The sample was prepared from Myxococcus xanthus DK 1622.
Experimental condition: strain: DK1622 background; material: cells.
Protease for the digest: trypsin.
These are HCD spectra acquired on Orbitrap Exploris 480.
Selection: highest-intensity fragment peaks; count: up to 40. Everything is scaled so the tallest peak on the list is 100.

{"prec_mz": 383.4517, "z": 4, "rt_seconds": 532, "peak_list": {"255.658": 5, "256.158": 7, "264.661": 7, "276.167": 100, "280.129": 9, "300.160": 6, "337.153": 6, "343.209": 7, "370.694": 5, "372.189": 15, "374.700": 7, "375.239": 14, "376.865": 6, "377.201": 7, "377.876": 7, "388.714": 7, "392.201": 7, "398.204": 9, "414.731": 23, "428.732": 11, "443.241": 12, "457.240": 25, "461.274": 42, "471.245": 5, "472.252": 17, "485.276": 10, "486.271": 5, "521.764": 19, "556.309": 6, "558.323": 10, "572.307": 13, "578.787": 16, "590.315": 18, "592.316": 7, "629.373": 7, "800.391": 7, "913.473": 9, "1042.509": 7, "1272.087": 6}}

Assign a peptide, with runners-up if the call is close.
AKEREELGENVTR, near certain, 99%

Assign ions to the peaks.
{"276.167": "y2", "372.189": "b6²⁺", "375.239": "y3", "428.732": "b7²⁺", "457.240": "b8²⁺", "472.252": "y4-NH3", "485.276": "b4", "521.764": "b9²⁺", "578.787": "b10²⁺", "913.473": "b8", "1042.509": "b9"}

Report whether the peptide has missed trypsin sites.
The chain stayed uncut after K2 and R4, which makes 2.

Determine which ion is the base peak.
m/z 276.167 corresponds to y2, i.e. the last 2 residues (TR), charge 1+.